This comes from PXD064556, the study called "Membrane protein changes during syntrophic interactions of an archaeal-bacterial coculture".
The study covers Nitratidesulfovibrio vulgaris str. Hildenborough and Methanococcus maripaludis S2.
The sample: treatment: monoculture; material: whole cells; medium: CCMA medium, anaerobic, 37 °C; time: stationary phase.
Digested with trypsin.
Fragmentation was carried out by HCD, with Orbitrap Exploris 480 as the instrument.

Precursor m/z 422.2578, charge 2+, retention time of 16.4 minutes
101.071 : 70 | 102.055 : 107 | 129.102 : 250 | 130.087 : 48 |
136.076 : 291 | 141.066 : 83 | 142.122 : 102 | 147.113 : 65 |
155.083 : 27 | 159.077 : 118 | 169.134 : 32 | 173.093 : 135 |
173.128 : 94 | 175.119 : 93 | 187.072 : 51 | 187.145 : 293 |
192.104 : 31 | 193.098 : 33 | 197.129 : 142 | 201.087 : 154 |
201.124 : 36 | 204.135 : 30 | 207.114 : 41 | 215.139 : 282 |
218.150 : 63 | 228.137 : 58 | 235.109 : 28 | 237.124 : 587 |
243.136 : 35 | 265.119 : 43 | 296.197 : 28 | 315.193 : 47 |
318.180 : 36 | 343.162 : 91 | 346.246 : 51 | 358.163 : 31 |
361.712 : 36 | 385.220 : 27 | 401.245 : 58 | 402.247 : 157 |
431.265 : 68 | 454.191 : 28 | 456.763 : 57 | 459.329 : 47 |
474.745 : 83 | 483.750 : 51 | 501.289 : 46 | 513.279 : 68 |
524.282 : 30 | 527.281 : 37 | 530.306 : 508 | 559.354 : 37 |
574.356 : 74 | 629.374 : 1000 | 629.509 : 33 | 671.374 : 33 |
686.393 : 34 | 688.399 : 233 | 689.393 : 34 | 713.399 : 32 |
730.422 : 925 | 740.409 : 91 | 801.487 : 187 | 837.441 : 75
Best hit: ITVQNLR (fairly high)
Elemental formula: C36H66N12O11
Precursor mass error: +4.3 ppm
Cleavages seen: 5 of 6
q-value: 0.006
Neutral mass: 842.501 Da
Peak annotations: y1 175.119; y3 402.247; y4 530.306; y5 629.374; y5++ 315.193; y6 730.422; b2 215.139; y3-NH3 385.220; y4-NH3 513.279; y6-NH3 713.399; b2-H2O 197.129; b3-H2O 296.197; a2 187.145; internal-TV-CO 173.128; internal-TV 201.124; internal-VQ 228.137; imm(Q) 101.071
Further peaks fit a co-eluting peptide: TYAEINDLKAK/3 at m/z 422.56, with y1 147.113; y2 218.150; b2 265.119; y3 346.246; y4 459.329; y5 574.356; y6 688.399; y7 801.487